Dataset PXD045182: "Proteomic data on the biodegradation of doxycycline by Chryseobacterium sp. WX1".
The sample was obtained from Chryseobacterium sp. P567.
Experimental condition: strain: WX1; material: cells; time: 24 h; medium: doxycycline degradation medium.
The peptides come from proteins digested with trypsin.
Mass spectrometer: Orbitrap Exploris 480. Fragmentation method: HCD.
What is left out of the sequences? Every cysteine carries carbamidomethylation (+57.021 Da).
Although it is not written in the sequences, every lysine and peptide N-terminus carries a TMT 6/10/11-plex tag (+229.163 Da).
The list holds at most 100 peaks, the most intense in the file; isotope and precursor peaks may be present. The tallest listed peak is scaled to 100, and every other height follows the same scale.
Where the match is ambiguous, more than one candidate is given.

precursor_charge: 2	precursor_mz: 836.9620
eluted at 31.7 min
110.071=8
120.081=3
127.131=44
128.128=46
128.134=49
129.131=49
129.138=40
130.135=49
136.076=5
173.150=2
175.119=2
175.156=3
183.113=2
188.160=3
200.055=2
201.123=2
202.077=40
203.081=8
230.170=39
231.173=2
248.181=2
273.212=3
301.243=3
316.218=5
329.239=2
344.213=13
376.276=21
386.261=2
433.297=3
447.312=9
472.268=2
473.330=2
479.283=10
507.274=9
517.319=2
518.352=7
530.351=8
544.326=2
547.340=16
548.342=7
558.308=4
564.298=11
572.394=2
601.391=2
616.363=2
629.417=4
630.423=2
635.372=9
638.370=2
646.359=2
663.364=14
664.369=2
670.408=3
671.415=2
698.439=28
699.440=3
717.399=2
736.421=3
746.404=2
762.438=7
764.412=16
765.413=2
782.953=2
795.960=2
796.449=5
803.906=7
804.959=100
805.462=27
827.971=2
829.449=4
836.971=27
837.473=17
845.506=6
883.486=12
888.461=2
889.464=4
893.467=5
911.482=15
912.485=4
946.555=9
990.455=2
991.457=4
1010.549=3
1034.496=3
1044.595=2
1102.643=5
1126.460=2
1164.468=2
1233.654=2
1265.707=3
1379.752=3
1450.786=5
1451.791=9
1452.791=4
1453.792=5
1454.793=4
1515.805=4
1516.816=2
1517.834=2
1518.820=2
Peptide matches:
#1 NYGVTFPM[+15.9949]AAK (99%)
PTMs: oxidation on M8
Molecular formula: C71[13C]8H123N15[15N]2O20S
Calculated monoisotopic mass: 1671.9060 Da
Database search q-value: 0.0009
Residues the ladder does not order: P7-M8
Marked peaks: 120.081 is imm F | 127.131 is reporter | 128.128 is reporter | 128.134 is reporter | 129.131 is reporter | 129.138 is reporter | 130.135 is reporter | 136.076 is imm Y | 230.170 is cleaved tag | 231.173 is cleaved tag M+1 | 316.218 is a1 | 344.213 is b1 | 376.276 is y1 | 447.312 is y2 | 479.283 is a2 | 507.274 is b2 | 518.352 is y3 | 564.298 is b3 | 601.391 is y4-CH4SO | 635.372 is a4 | 663.364 is b4 | 664.369 is b4 M+1 | 698.439 is y5-CH4SO | 699.440 is y5-CH4SO M+1 | 736.421 is a5 | 746.404 is b5-H2O | 762.438 is y5 | 764.412 is b5 | 765.413 is b5 M+1 | 804.959 is precursor-CH4SO++ | 805.462 is precursor-CH4SO++ M+1 | 845.506 is y6-CH4SO | 883.486 is a6 | 893.467 is b6-H2O | 911.482 is b6 | 912.485 is b6 M+1 | 946.555 is y7-CH4SO | 1010.549 is y7 | 1102.643 is y9-CH4SO | 1233.654 is b10-CH4SO | 1265.707 is y10-CH4SO